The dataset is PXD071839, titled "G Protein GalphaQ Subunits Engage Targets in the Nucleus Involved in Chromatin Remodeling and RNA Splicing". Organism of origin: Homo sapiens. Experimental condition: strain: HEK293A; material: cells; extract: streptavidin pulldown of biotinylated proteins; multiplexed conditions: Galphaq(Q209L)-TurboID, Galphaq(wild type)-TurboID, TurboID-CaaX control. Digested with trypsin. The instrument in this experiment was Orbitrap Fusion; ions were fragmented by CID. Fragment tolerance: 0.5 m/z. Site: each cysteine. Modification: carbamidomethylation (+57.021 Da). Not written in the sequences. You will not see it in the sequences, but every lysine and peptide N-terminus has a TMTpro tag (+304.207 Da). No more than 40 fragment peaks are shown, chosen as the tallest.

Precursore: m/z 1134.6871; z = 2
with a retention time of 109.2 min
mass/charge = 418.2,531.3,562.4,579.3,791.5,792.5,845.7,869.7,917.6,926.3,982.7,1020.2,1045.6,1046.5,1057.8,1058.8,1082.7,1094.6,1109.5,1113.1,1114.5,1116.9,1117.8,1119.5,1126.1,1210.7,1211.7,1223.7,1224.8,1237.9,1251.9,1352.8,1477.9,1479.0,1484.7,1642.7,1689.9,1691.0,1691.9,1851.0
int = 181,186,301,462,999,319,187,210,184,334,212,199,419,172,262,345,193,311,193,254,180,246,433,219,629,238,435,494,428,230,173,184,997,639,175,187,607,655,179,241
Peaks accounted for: 579.3 y2 +QK | 791.5 y4 +PD | 1223.7 y5 +K | 1352.8 y6 +E | 869.7 y10^2 | 1851.0 y11 +L | 926.3 y11^2 | 418.2 b1 +L | 531.3 b2 +L | 1045.6 b7 | 1477.9 b8 +K | 1689.9 b10 +PD | 845.7 b10^2 | 1126.1 prec-H2O^2 | 792.5 y4 isotope | 1046.5 b7 isotope | 1224.8 y5 isotope | 1479.0 b8 isotope | 1691.0 b10 isotope
Call: LLSGLQEKPDQK, 99%
Modifications: only the fixed ones
Molecular formula: C83[13C]21H177N19[15N]6O29
Monoisotopic mass: 2267.3671 Da
Intensity explained: 62%
Bonds covered: 6 of 11
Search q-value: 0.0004
Protein: Symplekin (SYMPK, Q92797)
Position in protein: 649-660
Species: Homo sapiens
Observed mass: 2267.360 Da
Order not shown by the fragments: S3-Q6, P9-D10, Q11-K12